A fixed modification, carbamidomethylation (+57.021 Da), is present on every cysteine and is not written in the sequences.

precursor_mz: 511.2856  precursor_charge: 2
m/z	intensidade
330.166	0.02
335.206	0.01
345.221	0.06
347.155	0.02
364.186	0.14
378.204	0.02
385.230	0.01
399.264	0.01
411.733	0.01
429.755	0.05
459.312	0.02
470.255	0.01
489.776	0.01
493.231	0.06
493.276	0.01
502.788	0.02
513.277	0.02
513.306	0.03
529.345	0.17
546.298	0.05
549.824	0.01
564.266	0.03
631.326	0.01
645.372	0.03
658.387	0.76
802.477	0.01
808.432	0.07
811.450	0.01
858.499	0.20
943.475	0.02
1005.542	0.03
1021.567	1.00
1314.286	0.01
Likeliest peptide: YK[+72.0211]EALLGR - 75%
Neutral mass: 1020.557 Da
Annotated peaks:
345.221,y3
529.345,y5
658.387,y6
858.499,y7
429.755,y7²⁺
364.186,b2
493.231,b3
564.266,b4
347.155,b2-NH3
1021.567,precursor
330.166,int(K[+72.0211]E)

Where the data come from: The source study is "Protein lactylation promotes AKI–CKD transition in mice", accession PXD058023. The sample was prepared from Mus musculus. Experimental condition: material: kidney. The digestion used trypsin. Which instrument? timsTOF Pro. Note that fragments of known charge are reported as if singly charged.